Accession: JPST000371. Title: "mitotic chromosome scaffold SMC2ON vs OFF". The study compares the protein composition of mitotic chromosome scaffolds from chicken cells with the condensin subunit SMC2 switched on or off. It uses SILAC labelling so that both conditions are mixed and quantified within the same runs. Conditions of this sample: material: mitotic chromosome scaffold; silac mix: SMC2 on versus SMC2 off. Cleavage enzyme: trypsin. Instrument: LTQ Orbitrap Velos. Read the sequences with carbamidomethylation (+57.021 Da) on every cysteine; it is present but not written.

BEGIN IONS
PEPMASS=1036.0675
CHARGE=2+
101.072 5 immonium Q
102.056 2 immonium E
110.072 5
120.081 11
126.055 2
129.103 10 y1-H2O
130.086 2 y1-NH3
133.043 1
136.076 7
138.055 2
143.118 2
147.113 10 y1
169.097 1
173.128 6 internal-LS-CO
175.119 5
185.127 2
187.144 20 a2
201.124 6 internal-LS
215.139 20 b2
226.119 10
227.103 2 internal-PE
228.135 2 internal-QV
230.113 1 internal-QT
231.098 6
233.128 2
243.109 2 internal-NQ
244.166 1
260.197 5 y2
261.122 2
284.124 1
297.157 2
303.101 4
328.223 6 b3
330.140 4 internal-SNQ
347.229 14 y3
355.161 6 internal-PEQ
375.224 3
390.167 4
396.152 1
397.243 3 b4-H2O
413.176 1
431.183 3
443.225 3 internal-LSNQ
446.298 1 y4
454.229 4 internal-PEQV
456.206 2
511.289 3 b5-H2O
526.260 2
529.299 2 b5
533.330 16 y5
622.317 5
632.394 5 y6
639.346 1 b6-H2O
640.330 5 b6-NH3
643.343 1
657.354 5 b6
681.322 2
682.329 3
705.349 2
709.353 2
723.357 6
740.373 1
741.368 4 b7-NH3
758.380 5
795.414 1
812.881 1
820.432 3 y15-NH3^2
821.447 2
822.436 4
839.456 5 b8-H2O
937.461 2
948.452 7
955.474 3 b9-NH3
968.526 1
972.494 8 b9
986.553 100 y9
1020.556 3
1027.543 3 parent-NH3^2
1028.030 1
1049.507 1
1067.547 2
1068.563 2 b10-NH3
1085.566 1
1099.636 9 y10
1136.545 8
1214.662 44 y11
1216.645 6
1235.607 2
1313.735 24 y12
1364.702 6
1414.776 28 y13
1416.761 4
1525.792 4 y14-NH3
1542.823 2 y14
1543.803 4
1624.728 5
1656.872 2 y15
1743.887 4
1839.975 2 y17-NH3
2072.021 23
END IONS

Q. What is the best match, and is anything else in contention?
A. TILSNQTVDIPEQVSVSLK
Match confidence: high

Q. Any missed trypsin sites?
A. No missed sites.

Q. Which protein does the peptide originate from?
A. Large ribosomal subunit protein uL6 (RPL9, A0A1D5NVI1), residues 3 to 21.

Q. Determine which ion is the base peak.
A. m/z 986.553, ion y9, the last 9 residues (PEQVSVSLK), charge 1+.